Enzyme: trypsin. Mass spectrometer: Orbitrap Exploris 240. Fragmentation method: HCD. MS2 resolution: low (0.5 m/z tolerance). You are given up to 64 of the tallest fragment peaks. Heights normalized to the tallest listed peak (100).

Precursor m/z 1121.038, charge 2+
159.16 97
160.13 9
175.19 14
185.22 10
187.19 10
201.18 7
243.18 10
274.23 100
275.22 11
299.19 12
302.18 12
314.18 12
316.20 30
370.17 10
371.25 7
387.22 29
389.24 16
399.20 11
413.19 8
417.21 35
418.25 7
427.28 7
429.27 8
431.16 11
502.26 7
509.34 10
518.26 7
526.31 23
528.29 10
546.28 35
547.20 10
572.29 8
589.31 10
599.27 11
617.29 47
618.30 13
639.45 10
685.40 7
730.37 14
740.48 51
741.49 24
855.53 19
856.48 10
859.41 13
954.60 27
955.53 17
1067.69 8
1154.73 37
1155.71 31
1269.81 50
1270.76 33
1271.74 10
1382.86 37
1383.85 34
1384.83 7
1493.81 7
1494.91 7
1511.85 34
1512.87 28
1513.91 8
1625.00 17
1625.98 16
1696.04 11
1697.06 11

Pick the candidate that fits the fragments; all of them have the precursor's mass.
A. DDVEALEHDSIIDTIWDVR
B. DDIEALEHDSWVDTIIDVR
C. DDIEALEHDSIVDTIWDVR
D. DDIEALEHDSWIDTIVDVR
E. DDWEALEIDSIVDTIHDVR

E (DDWEALEIDSIVDTIHDVR).

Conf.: secure, 99%
Interpreted peaks: 159.16 is immonium W, 175.19 is y1, 274.23 is y2, 389.24 is a3 or y3, 399.20 is b3-H2O, 417.21 is b3, 418.25 is b3 isotope, 509.34 is y4-NH3, 518.26 is a4, 526.31 is y4, 528.29 is b4-H2O, 546.28 is b4, 547.20 is b4 isotope, 589.31 is a5, 599.27 is b5-H2O, 617.29 is b5, 618.30 is b5 isotope, 639.45 is y5, 730.37 is b6, 740.48 is y6, 741.49 is y6 isotope, 855.53 is y7, 856.48 is y7 isotope, 859.41 is b7, 954.60 is y8, 955.53 is y8 isotope, 1067.69 is y9, 1154.73 is y10, 1155.71 is y10 isotope, 1269.81 is y11, 1270.76 is y11 isotope, 1382.86 is y12, 1383.85 is y12 isotope, 1493.81 is y13-H2O, 1494.91 is y13-NH3, 1511.85 is y13, 1512.87 is y13 isotope, 1625.00 is y14, 1625.98 is y14 isotope, 1696.04 is y15, 1697.06 is y15 isotope